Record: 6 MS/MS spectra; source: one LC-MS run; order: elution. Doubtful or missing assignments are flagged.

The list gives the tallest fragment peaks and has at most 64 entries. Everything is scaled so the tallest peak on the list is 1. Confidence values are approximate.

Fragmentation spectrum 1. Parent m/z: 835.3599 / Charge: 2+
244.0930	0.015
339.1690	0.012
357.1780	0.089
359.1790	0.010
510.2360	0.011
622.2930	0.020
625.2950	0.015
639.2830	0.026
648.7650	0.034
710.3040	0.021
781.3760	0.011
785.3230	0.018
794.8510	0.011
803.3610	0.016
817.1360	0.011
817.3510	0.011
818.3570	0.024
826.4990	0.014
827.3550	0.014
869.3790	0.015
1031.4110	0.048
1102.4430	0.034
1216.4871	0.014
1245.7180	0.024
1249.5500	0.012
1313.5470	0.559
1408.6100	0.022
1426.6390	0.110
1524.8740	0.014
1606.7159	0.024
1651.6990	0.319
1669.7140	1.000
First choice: QDLPNAM[Dioxidation]SAAEM[Oxidation]TDK
Confidence: uncertain, 40%
Peak identities: y6+ = 710.3040; y9+ = 1031.4110; y10+ = 1102.4430; y11+ = 1216.4871; y12+ = 1313.5470; y13+ = 1426.6390; b2+ = 244.0930; b3+ = 357.1780; y12-NH3++ = 648.7650; y13-H2O+ = 1408.6100; b3-H2O+ = 339.1690; b6-NH3+ = 622.2930; b7-NH3+ = 785.3230; precursor-CH4SO++ = 803.3610; precursor+ = 1669.7140

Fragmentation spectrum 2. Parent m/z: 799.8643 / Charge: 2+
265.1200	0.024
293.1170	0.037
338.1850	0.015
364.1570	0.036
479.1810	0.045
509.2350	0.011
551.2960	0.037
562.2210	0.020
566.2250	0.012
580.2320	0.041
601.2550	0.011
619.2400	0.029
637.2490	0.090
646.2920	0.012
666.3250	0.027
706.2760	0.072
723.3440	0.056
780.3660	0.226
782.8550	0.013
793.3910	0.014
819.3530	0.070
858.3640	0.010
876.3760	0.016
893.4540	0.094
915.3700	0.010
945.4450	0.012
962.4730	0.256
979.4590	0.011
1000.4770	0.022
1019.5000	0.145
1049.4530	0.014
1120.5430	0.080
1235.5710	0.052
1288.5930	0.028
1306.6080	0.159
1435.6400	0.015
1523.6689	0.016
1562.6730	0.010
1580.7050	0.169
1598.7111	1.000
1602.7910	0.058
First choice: YEADTGSLGGN[Ammonia-loss]NVYR
Confidence: favoured, 70%
Peak identities: y2+ = 338.1850; y4+ = 551.2960; y9+ = 962.4730; y10+ = 1019.5000; y11+ = 1120.5430; y12+ = 1235.5710; y13+ = 1306.6080; y14+ = 1435.6400; b2+ = 293.1170; b3+ = 364.1570; b4+ = 479.1810; b5+ = 580.2320; b6+ = 637.2490; y9-NH3+ = 945.4450; y13-H2O+ = 1288.5930; b5-H2O+ = 562.2210; b6-H2O+ = 619.2400; b7-H2O+ = 706.2760; b8-H2O+ = 819.3530; b9-H2O+ = 876.3760; a2+ = 265.1200; precursor+ = 1598.7111

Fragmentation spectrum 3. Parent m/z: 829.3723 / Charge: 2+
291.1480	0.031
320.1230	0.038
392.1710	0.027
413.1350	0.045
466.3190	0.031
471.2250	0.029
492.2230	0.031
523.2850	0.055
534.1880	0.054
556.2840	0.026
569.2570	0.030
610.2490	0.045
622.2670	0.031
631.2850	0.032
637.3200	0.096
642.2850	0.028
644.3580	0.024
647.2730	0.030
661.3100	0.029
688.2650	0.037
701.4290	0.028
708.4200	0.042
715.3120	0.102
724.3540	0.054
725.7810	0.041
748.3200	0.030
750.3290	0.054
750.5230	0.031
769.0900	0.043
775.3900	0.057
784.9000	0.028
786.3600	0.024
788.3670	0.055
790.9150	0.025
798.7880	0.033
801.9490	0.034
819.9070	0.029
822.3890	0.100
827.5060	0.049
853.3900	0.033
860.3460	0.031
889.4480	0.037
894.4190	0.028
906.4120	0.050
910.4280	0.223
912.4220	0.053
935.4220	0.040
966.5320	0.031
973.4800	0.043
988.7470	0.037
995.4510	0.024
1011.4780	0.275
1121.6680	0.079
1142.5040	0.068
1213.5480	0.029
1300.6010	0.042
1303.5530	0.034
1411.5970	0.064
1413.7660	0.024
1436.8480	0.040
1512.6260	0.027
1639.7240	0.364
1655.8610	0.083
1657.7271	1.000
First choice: LDESAMTGESDLM[Dioxidation]VK
Confidence: probable, 85%
Mass error: +4.7 ppm; Share of listed intensity explained: 48%; Residues whose order the peaks leave open: L1-D2, D11-K15
Peak identities: y5+ = 637.3200; y6+ = 724.3540; y7+ = 853.3900; y8+ = 910.4280; y9+ = 1011.4780; y10+ = 1142.5040; y11+ = 1213.5480; y12+ = 1300.6010; y13++ = 715.3120; b6+ = 647.2730; b7+ = 748.3200; y12-NH3++ = 642.2850; y13-H2O+ = 1411.5970; precursor+ = 1657.7271

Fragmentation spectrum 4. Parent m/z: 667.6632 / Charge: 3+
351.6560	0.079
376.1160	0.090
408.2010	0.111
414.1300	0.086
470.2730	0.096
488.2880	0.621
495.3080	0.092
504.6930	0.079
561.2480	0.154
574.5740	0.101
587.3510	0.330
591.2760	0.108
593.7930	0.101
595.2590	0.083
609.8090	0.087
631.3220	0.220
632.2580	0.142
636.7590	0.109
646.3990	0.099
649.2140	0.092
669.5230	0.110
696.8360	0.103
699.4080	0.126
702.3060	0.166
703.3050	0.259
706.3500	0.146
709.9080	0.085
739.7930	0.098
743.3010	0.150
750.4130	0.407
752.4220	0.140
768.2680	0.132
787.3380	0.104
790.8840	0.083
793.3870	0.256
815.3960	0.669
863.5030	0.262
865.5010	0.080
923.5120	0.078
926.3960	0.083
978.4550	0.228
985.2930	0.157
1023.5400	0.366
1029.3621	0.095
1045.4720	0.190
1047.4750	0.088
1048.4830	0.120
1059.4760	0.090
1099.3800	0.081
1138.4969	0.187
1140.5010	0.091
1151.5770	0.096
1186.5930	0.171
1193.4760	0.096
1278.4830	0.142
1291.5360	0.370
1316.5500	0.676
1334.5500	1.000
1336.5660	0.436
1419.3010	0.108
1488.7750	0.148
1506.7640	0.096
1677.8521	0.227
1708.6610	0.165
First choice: KDTN[Deamidated]NQLYC[Carbamidomethyl]IYVGVGQK
Confidence: outside chance, 35%
Lower-ranked matches: KDTNNQ[Deamidated]LYC[Carbamidomethyl]IYVGVGQK [outside chance, 25%]; KDTNN[Deamidated]QLYC[Carbamidomethyl]IYVGVGQK [outside chance, 25%]
The peaks do not settle the modification site.
Taxon: Phytophthora nicotianae
Peak identities (top candidate): y5+ = 488.2880; y6+ = 587.3510; y7+ = 750.4130; y8+ = 863.5030; y9+ = 1023.5400; y10+ = 1186.5930; y10++ = 593.7930; b6+ = 702.3060; b6++ = 351.6560; b7+ = 815.3960; b7++ = 408.2010; b8+ = 978.4550; b9+ = 1138.4969

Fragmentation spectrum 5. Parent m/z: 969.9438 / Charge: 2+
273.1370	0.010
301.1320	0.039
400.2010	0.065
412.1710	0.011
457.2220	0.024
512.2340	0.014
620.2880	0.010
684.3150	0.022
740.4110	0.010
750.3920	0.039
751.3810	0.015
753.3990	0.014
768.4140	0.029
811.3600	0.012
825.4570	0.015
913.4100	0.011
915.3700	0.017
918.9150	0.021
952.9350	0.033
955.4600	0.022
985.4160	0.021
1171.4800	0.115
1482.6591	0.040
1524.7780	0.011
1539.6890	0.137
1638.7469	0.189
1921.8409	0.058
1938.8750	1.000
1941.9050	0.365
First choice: NWVGPTIGEADDTAC[Carbamidomethyl]YR[Methyl]
Confidence: outside chance, 35%
Peak identities: y3+ = 512.2340; y5+ = 684.3150; y8+ = 985.4160; y10+ = 1171.4800; y13+ = 1482.6591; y14+ = 1539.6890; y15+ = 1638.7469; b2+ = 301.1320; b3+ = 400.2010; b4+ = 457.2220; b7+ = 768.4140; y15-NH3++ = 811.3600; b7-H2O+ = 750.3920; b7-NH3+ = 751.3810; a2+ = 273.1370; a7+ = 740.4110; precursor+ = 1938.8750

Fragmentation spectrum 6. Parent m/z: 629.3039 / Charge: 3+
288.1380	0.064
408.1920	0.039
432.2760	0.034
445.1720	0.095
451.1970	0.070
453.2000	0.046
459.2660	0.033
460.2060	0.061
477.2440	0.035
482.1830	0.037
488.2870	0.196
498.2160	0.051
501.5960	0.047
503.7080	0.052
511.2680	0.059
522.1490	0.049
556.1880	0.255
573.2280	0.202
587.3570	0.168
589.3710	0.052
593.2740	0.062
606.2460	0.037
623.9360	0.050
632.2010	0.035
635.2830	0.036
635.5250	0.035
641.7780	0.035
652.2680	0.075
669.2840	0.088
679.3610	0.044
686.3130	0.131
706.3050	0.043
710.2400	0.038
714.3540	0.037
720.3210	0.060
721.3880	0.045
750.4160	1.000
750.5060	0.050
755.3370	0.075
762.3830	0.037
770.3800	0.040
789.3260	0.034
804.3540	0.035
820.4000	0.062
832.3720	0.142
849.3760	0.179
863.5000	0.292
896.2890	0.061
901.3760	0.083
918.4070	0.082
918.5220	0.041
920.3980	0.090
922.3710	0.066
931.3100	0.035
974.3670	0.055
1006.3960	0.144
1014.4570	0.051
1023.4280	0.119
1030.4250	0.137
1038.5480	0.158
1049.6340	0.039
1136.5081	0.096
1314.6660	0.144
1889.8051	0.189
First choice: DTNNQLYC[Propionamide]IYVGVGQK
Confidence: uncertain, 40%
Peak identities: y5+ = 488.2870; y6+ = 587.3570; y7+ = 750.4160; y8+ = 863.5000; y12++ = 721.3880; b4+ = 445.1720; b5+ = 573.2280; b6+ = 686.3130; b7+ = 849.3760; b8+ = 1023.4280; b9+ = 1136.5081; b6-NH3+ = 669.2840; b8-NH3+ = 1006.3960; C[Propionamide]I internal = 288.1380

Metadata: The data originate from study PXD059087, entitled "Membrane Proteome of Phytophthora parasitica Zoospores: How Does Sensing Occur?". The specimen is from Phytophthora nicotianae. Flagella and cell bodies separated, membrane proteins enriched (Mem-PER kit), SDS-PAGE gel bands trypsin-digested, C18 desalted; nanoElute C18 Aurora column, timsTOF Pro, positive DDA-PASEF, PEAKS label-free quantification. Experimental condition: material: zoospore flagella membrane fraction; time: zoospore stage; medium: V8 liquid medium, then 2% water agar for 7 days, zoospores released in water; extract: membrane-enriched (Mem-PER), SDS-PAGE gel band in-gel tryptic digest. Enzymatic digestion was performed using trypsin. The mass spectrometer used for acquisition was timsTOF Pro.